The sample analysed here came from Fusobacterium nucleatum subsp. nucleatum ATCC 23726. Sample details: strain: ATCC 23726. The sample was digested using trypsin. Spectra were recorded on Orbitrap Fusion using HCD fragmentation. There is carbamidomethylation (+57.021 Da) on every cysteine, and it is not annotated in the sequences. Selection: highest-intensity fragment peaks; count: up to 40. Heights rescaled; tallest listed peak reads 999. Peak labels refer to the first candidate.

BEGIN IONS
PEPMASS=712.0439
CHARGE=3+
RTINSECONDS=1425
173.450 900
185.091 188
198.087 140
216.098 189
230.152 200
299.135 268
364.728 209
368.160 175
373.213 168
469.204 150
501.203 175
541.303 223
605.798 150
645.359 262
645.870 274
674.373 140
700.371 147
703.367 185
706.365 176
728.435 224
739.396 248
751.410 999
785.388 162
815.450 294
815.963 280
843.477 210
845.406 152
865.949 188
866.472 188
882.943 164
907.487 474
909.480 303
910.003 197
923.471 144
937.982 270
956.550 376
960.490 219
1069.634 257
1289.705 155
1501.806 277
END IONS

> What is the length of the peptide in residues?
Peptide length = 20 residues.

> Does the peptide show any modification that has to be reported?
No, none.

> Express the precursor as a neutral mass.
First m/z − 1.00728, then × 3: 2133.110 Da.

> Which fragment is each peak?
y6 = 728.435 | y6++ = 364.728 | y7 +D = 843.477 | y8 +L = 956.550 | y9 +L = 1069.634 | y11 +GY = 1289.705 | y11++ = 645.359 | y13 +PD = 1501.806 | y13++ = 751.410 | y14++ +K = 815.450 | y16++ +ST = 909.480 | b3 +GGT = 216.098 | b9 = 845.406 | b18++ = 937.982 | b3-H2O = 198.087 | b4-H2O = 299.135 | precursor-NH3+++ = 706.365 | int PS = 185.091

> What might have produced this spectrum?
  GGTTSTKPDGYLLDRPSQLK (99%)

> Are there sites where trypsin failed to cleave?
Missed cleavages: none.

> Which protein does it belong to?
Organic solvent tolerance protein OstA (HMPREF0397_0253, D5RAL8), residues 1146 to 1165.

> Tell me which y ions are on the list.
y6, y7, y8, y9, y11, y13, y14 and y16.